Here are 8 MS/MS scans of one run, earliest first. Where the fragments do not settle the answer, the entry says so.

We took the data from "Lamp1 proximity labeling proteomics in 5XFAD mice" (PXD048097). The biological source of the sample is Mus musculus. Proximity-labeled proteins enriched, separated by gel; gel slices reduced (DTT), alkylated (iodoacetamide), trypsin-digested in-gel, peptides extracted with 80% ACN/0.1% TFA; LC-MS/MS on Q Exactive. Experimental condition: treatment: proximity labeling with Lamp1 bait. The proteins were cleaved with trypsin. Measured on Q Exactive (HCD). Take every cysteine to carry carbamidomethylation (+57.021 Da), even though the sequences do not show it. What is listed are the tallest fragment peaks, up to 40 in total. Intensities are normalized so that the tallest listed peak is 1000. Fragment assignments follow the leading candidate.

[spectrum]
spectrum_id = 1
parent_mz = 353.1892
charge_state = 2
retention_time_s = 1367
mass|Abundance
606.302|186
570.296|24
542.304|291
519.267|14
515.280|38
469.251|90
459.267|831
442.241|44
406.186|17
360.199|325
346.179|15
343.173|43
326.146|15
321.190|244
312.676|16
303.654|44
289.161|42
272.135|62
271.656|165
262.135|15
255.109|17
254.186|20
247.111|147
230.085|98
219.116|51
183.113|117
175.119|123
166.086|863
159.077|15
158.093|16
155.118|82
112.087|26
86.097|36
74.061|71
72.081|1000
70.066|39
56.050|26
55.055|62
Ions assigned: immonium V 72.081 | immonium R-NH3 112.087 | y1-NH3 158.093 | y1 175.119 | b2-CH4SO 183.113 | a2 219.116 | b2 247.111 | y6-CH4SO++ 271.656 | y3-NH3 272.135 | y3 289.161 | y6++ 303.654 | p-CH4SO++ 321.190 | y4-NH3 343.173 | b3 346.179 | y4 360.199 | y5-NH3 442.241 | y5 459.267 | y6-CH4SO 542.304 | y6 606.302
Interpretation: VM(ox)VAGGR
Estimated confidence: near certain, 99%
Runners-up: none
Elemental formula: C28H52N10O9S; Precursor error: -0.1 ppm; Matched intensity: 71%; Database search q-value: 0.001; Observed mass: 704.364 Da

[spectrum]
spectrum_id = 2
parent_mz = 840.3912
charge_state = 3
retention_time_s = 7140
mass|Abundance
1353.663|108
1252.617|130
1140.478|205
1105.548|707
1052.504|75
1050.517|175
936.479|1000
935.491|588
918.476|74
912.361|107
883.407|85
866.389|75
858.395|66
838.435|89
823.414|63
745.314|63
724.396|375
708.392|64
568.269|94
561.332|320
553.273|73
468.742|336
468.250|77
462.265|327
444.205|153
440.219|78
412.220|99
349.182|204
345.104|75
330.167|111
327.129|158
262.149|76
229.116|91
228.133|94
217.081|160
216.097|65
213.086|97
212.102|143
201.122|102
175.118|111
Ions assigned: y1 175.118 | internal LS 201.122 | internal NP 212.102 | internal PD 213.086 | b2 217.081 | internal LN 228.133 | internal DL 229.116 | y2 262.149 | internal NPD 327.129 | b3 330.167 | internal GGDD 345.104 | y3 349.182 | b4 444.205 | y4 462.265 | y8++ 468.250 | y5 561.332 | internal PDNLQ 568.269 | y6 724.396 | y7 838.435 | b8-NH3 866.389 | b8 883.407 | y8 935.491 | y9 1050.517
Interpretation: TDLNPDNLQGGDDLDPNYVLSSR via the M+1 peak
Estimated confidence: toss-up, 40%
Runners-up: TDLNPDNLQ(deam)GGDDLDPNYVLSSR (long shot, 35%); TDLNPDN(deam)LQGGDDLDPNYVLSSR (long shot, 5%)
Observed mass: 2518.152 Da (M+1 peak)

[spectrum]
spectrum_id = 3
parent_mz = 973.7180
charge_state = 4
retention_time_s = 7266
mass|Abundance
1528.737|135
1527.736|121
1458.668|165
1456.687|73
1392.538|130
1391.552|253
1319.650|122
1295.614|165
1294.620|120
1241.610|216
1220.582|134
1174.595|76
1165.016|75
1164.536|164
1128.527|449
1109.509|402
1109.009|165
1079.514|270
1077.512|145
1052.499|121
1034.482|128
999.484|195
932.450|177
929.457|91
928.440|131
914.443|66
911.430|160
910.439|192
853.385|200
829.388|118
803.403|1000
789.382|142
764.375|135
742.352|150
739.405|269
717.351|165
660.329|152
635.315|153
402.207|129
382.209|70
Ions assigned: y7-CH4SO 635.315 | b14++ 660.329 | b15++ 717.351 | y9-CH4SO 789.382 | y9 853.385 | b11-H2O 1034.482 | b11 1052.499 | y21++ 1109.009 | y21++ iso1 1109.509 | y22-NH3++ 1164.536 | b13 1220.582 | b14 1319.650 | y14-CH4SO 1456.687
Interpretation: SPSPTVHASSTPAVNIQPDIAGGWDWHTKPGGFGM(ox)GSK via the M+1 peak
Estimated confidence: toss-up, 40%
Runners-up: SPSPTVHASSTPAVNIQPDIAGGWDWHTKP(ox)GGFGMGSK via the M+1 peak (long shot, 15%)
The doubt is over which residue is modified.
Observed mass: 3890.843 Da (M+1 peak)

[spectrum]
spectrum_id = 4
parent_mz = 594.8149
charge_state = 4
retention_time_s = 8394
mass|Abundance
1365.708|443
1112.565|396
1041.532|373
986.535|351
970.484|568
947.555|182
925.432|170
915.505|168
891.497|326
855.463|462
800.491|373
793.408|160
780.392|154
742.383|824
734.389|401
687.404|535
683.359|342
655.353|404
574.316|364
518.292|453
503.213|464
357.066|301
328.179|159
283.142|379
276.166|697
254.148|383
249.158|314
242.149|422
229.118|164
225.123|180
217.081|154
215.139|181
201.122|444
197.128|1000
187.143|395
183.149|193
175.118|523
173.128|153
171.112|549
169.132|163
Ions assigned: -
Interpretation: unassigned
Observed mass: 2375.230 Da

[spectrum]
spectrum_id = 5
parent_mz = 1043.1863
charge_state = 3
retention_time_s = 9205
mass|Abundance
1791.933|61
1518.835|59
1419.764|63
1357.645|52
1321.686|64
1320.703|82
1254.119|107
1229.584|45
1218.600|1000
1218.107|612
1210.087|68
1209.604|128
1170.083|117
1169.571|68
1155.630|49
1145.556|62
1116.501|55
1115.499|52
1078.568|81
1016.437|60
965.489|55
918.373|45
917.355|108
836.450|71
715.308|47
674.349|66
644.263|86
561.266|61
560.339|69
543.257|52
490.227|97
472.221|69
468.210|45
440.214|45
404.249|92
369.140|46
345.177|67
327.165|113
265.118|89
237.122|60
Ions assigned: internal TY-CO 237.122 | internal TY 265.118 | b4-H2O 327.165 | b4 345.177 | y3 404.249 | b5-H2O 490.227 | y5 560.339 | internal PPGNYD 644.263 | b7-H2O 674.349 | y7 836.450 | y8 965.489 | y9 1078.568 | y21++ 1169.571 | y21++ iso1 1170.083 | y22++ 1218.107 | y22++ iso1 1218.600 | y11 1320.703 | y12 1419.764 | y13 1518.835 | y16 1791.933
Interpretation: GSVTYIAPPGNYDASDVVLELEFEGVKEK via the M+1 peak
Estimated confidence: toss-up, 55%
Runners-up: GSVTYIAPPGN(deam)YDASDVVLELEFEGVKEK (long shot, 25%)
Either deamidation, or the instrument picked a heavier isotope.
Observed mass: 3126.537 Da (M+1 peak)

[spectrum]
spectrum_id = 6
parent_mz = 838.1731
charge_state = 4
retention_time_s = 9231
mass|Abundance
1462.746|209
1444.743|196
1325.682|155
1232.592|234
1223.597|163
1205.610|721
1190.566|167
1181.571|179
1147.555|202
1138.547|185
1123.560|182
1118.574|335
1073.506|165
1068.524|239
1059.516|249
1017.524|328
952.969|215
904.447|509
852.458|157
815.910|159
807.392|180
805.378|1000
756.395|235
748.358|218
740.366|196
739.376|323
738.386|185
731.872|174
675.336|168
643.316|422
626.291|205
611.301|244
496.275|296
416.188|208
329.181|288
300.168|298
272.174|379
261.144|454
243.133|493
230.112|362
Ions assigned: internal TQ 230.112 | internal WL-CO 272.174 | internal WL 300.168 | b3 329.181 | internal TQW 416.188 | y4 496.275 | y5 611.301 | b5-NH3 626.291 | b5 643.316 | y12++ 731.872 | b6-H2O 738.386 | b6-NH3 739.376 | y6 748.358 | b6 756.395 | y13-H2O++ 815.910 | b7-NH3 852.458 | y16++ 952.969 | y17++ 1017.524 | y18-NH3++ 1059.516 | b28+++ 1068.524 | y19++ 1118.574 | y20-NH3++ 1138.547 | y21-H2O++ 1181.571 | y21++ 1190.566 | y22-NH3++ 1232.592 | y12-H2O 1444.743 | y12 1462.746
Interpretation: INTQWLLTSGTTEANAWKSTLVWHDTFTK
Estimated confidence: toss-up, 40%
Runners-up: none
Observed mass: 3348.663 Da

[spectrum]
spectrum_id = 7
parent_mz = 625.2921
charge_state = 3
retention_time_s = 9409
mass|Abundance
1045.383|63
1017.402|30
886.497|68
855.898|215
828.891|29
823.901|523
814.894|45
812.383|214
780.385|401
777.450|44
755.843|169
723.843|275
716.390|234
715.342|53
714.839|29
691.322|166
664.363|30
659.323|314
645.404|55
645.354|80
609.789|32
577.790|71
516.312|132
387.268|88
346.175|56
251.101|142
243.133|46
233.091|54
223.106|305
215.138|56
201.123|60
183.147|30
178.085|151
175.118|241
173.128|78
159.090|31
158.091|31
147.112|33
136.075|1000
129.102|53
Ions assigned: -
Interpretation: no peptide assigned
Observed mass: 1872.854 Da

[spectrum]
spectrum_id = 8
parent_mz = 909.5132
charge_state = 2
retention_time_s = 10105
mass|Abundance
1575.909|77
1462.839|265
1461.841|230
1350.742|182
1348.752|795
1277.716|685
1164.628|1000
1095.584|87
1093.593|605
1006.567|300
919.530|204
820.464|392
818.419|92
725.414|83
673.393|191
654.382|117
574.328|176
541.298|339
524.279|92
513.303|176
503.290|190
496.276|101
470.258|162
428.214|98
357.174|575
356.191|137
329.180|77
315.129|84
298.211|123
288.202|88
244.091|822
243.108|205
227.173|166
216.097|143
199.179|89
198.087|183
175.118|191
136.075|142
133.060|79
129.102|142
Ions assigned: y1 175.118 | internal LL-CO 199.179 | a2 216.097 | internal LL 227.173 | b2 244.091 | y2 288.202 | internal LLA 298.211 | a3 329.180 | b3 357.174 | b4 470.258 | y4 503.290 | a5 513.303 | b5 541.298 | y5 574.328 | b6 654.382 | y6 673.393 | b7 725.414 | y7 820.464 | y8 919.530 | y9 1006.567 | y10 1093.593 | y11 1164.628 | y12 1277.716 | y13 1348.752 | y14 1461.841 | y14 iso1 1462.839
Interpretation: NQ(deam)LLAIASSVFVASQLR
Estimated confidence: toss-up, 55%
Runners-up: N(deam)QLLAIASSVFVASQLR (toss-up, 45%)
The doubt is over which residue is modified.
Observed mass: 1817.012 Da